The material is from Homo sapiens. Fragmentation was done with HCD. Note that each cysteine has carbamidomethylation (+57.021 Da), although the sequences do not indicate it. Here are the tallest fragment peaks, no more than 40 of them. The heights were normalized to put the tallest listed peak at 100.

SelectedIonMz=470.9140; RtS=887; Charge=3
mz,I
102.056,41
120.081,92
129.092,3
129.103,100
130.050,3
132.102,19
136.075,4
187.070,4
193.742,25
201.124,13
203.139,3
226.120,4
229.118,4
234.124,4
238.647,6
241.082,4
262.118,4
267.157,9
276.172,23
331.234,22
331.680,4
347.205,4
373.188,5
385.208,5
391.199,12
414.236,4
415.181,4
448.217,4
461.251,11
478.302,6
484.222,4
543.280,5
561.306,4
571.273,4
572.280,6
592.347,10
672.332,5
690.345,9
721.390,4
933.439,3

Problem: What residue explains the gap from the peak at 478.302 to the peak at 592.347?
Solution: Difference 114.045, in line with asparagine (N) (residue mass 114.043).

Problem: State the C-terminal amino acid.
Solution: It is leucine or isoleucine (L/I).

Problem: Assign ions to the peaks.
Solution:
y1 +L	132.102
y2 +A	203.139
y3 +K	331.234
y4 +F	478.302
y5 +N	592.347
y6 +E	721.390
b2 +FK	276.172
b3 +D	391.199
b5 +LG	561.306
b6 +E	690.345
b8 +EN	933.439
b3-H2O	373.188
b6-H2O	672.332
internal GE	187.070
internal DL-CO	201.124
internal DL	229.118
internal NF-CO	234.124
internal NF	262.118
internal KDLG	414.236
internal DLGE	415.181
internal NFKA	461.251
imm E	102.056
imm F	120.081

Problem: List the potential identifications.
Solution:
* FKDLGEENFKAL [0.99]

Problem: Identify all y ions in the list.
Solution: y1, y2, y3, y4, y5 and y6.

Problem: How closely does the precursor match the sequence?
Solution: With a calculated m/z of 470.9136, the error comes to +0.8 ppm.